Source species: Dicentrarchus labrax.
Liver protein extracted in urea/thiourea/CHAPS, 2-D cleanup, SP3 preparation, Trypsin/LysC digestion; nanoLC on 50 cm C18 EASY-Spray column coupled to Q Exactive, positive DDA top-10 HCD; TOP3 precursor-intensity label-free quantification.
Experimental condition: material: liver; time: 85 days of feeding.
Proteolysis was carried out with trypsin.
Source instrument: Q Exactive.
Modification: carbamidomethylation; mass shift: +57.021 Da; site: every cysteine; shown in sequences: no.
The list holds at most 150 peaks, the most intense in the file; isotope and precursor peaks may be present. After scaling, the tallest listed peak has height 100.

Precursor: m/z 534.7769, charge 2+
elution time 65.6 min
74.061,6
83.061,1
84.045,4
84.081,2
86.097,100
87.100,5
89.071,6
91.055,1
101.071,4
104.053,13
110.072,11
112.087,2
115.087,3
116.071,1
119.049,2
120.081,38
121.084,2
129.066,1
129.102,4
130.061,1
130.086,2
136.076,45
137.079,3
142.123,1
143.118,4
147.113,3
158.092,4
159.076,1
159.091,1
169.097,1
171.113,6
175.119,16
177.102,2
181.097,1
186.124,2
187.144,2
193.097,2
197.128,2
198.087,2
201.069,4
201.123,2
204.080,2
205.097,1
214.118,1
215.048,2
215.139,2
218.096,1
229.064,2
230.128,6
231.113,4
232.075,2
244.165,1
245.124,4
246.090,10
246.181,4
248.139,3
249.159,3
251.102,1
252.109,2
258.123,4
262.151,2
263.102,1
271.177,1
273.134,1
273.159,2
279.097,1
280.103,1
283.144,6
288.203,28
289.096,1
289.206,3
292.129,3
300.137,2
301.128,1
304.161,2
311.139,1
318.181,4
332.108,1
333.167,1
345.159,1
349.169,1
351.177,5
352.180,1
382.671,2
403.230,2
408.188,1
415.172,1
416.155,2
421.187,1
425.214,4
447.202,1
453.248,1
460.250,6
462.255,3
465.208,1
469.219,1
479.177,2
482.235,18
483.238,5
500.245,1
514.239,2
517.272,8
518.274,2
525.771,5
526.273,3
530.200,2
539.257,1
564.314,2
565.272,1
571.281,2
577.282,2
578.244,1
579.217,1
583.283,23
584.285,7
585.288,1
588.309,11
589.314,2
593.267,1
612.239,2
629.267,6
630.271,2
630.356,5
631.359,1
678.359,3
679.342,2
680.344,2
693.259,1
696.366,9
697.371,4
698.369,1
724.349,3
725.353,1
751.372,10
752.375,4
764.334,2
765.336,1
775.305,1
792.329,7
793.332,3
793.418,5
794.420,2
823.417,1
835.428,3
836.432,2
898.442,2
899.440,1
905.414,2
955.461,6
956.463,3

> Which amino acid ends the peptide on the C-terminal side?
It is arginine (R).

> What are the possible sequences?
1. IGYFQGDIR	fairly high
2. IGFYQGDIR	very low

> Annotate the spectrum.
86.097 imm L/I, 136.076 imm Y, 120.081 imm F, 288.203 y2, 175.119 y1, 588.309 y5, 460.250 y4, 955.461 y8, 171.113 b2, 283.144 int. YF-CO, 525.771 precursor-H2O++, 87.100 imm L/I isotope, 84.045 imm Q-NH3, 158.092 y1-NH3, 143.118 a2, 101.071 imm Q, 289.206 y2 isotope, 137.079 imm Y isotope, 956.463 y8 isotope, 526.273 precursor-H2O++ isotope, 589.314 y5 isotope, 121.084 imm F isotope, 898.442 y7, 571.281 y5-NH3, 403.230 y3, 112.087 imm R-NH3, 271.177 y2-NH3, 311.139 int. YF, 899.440 y7 isotope

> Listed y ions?
y1, y2, y3, y4, y5, y7 and y8.